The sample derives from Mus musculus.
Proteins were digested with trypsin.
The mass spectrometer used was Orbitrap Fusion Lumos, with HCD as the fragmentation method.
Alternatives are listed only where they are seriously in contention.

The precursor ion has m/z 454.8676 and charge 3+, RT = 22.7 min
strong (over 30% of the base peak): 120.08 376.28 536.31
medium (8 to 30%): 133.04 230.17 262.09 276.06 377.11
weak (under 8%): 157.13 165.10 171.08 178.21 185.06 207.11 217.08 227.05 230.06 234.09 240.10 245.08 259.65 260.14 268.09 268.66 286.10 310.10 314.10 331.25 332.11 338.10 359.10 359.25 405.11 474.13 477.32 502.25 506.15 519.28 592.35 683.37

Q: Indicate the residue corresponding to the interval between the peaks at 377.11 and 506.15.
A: Gap 129.04: glutamate (E), residue mass 129.04.

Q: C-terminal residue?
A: Lysine, symbol K.

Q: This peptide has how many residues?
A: Its length is 9 residues.

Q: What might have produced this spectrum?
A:
1) TC(cam)DESSFC(cam)K(tmt) (prob. 0.99)

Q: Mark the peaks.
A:
376.28	y1
536.31	y2
268.66	y2^2
683.37	y3
262.09	b2
377.11	b3
506.15	b4
359.25	y1-NH3
519.28	y2-NH3
260.14	y2-NH3^2
359.10	b3-H2O
234.09	a2
217.08	internal ES
245.08	internal DE
276.06	internal C(cam)D
314.10	internal DES-H2O
332.11	internal DES
405.11	internal C(cam)DE
120.08	imm F
133.04	imm C(cam)
230.17	cleaved tag